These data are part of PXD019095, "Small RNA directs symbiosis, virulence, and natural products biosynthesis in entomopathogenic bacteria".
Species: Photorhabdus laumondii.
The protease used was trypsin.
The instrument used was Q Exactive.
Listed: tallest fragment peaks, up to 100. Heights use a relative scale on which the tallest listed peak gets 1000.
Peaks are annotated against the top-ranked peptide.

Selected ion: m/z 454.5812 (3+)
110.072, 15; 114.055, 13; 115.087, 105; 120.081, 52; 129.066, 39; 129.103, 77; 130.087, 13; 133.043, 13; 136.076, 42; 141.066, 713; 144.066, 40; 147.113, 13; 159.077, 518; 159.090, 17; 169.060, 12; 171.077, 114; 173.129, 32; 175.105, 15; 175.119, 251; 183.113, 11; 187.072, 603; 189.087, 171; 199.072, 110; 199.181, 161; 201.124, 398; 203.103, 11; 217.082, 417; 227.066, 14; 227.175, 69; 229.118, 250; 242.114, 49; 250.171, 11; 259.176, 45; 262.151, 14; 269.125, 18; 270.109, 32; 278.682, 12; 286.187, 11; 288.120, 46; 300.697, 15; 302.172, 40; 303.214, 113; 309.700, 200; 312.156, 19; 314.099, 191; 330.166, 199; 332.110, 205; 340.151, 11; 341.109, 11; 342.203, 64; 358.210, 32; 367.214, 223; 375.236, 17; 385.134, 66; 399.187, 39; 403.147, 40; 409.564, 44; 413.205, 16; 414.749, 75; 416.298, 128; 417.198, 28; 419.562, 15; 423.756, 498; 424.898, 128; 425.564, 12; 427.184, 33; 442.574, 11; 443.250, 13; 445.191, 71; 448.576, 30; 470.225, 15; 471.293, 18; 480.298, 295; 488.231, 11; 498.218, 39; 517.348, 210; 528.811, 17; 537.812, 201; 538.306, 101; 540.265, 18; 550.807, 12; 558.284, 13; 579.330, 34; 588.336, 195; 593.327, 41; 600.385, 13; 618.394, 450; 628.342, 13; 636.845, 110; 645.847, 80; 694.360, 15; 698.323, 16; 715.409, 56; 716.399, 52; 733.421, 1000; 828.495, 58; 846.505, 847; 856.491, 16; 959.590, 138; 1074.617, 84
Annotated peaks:
y1 +R	175.119
y2 +K	303.214
y3 +I	416.298
y4 +T	517.348
y4(2+)	259.176
y5 +T	618.394
y5(2+)	309.700
y6 +D	733.421
y6(2+)	367.214
y7 +L	846.505
y7(2+)	423.756
y8 +I	959.590
y8(2+)	480.298
y9 +D	1074.617
y9(2+)	537.812
y10(2+) +T	588.336
y11(2+) +D	645.847
b2 +AD	187.072
b3 +T	288.120
b4 +D	403.147
y2-NH3	286.187
y4-H2O(2+)	250.171
y5-H2O	600.385
y5-H2O(2+)	300.697
y6-H2O	715.409
y6-NH3	716.399
y6-H2O(2+)	358.210
y7-H2O	828.495
y7-H2O(2+)	414.749
y8-H2O(2+)	471.293
y9-H2O(2+)	528.811
y10-H2O(2+)	579.330
y11-H2O(2+)	636.845
b2-H2O	169.060
b3-H2O	270.109
b4-H2O	385.134
b5-H2O	498.218
a2	159.077
precursor-H2O(3+)	448.576
int. TT-CO	175.105
int. DT-CO	189.087
int. DT-H2O	199.072
int. IL-CO	199.181
int. DI-CO	201.124
int. TT	203.103
int. DT	217.082
int. IL	227.175
int. DI	229.118
int. TDI-H2O	312.156
int. DTD-H2O	314.099
int. TDI	330.166
int. DTD	332.110
int. DIL	342.203
int. TDIL	443.250
int. DTDI	445.191
y9(2+) M+1	538.306
Likeliest peptide: ADTDILDTTIKR, very strong
PTMs: none; Elemental formula: C57H100N16O22; Calculated monoisotopic mass: 1360.7198 Da; Intensity explained: 82%; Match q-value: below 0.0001; Protein's organism: Photorhabdus laumondii; Neutral mass: 1360.722 Da